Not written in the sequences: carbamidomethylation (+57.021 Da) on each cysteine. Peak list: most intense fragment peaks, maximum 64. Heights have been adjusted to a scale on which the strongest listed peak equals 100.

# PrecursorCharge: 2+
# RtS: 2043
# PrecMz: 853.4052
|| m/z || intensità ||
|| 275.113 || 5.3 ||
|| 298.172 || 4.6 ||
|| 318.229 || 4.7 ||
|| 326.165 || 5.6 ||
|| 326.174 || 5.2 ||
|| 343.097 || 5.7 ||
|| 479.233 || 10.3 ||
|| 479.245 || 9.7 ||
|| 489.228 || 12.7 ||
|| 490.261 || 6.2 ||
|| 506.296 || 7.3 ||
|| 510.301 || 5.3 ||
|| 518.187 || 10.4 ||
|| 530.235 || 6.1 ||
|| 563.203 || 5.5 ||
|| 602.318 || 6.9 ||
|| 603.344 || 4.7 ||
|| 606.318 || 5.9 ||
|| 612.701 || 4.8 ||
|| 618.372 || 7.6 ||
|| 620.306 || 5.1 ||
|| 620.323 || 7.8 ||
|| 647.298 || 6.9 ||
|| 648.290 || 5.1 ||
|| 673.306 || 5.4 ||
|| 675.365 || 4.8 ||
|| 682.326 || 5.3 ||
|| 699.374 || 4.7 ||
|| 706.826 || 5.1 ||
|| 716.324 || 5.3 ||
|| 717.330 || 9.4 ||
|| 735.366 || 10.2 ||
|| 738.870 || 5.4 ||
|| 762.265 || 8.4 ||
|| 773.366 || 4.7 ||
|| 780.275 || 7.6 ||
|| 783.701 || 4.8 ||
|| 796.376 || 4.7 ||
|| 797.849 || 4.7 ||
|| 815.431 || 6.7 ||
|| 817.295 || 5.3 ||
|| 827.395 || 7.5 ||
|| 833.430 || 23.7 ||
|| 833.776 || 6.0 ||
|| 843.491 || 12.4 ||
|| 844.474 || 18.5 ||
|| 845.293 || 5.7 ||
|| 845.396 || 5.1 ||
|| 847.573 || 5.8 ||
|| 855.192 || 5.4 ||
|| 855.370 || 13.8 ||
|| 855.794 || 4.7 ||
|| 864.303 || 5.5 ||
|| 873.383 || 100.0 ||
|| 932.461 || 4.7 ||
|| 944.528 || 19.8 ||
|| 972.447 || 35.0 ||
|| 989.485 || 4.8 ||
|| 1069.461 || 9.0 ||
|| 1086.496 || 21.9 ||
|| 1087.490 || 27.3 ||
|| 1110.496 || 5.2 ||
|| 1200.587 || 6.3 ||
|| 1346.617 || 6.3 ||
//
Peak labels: 326.165 -> b3-H2O, 489.228 -> b4-H2O, 490.261 -> int YLNV, 602.318 -> b5-H2O, 620.323 -> b5, 647.298 -> y5, 673.306 -> y11-NH3²⁺, 717.330 -> b6-NH3, 815.431 -> b7-H2O, 833.430 -> b7, 855.370 -> y7-H2O, 873.383 -> y7, 972.447 -> y8, 1069.461 -> y9-NH3, 1086.496 -> y9, 1087.490 -> y9+i
Suggested sequence: ETIYLNVPEEQDQK
P(correct): 0.90
Molecular formula: C74H116N18O28 | Mass error: -14.5 ppm | Cleavages seen: 4 of 13 | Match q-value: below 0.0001 | Precursor neutral mass: 1704.796 Da | Stretches of unproven order: E1-L5, P8-E9, E10-K14

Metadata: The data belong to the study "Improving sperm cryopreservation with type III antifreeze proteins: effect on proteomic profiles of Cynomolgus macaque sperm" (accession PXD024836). Sample details: organism: Macaca fascicularis; material: sperm. Peptides were generated by digestion with trypsin. Which instrument? timsTOF Pro.